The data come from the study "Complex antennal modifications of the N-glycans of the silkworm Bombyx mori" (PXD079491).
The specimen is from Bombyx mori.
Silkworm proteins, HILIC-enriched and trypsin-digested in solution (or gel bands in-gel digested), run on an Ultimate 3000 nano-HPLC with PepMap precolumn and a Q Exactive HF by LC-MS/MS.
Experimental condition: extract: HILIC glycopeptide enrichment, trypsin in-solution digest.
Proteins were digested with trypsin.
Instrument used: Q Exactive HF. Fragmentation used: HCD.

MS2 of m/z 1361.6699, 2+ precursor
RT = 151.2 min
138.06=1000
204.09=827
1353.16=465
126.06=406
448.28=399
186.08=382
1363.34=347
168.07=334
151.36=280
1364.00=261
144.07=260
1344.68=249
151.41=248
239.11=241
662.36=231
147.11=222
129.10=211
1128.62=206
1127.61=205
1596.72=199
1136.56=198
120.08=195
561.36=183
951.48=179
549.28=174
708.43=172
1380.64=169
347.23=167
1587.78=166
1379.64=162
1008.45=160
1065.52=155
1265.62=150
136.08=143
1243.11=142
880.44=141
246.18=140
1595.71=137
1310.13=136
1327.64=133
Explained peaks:
imm. F: 120.08
y1-H2O: 129.10
y1: 147.11
b2: 239.11
y2: 246.18
y3: 347.23
y4: 448.28
b6: 549.28
y5: 561.36
b7: 662.36
y6: 708.43
b9: 880.44
b10: 951.48
b11: 1065.52
y10: 1127.61
y10 13C: 1128.62
b12: 1136.56
b15: 1379.64
b15 13C: 1380.64
b17: 1595.71
b17 13C: 1596.72
Best candidate: HTGPGVLSMANAGADTN[+0.9840]GSQFFITTVK
Match probability: 0.95
Modified residues: deamidation on N17
Chemical formula: C118H184N32O40S
Error: +6.8 ppm
Intensity explained: 40%
Bonds covered: 15 of 26
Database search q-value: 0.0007
From protein: Peptidyl-prolyl cis-trans isomerase (Q5CCL3)
Location: 92-118
Observed mass: 2721.325 Da
Order not fixed by the main ion series: H1-T2, G3-V6, S8-M9, G13-D15, T16-N17, G18-F21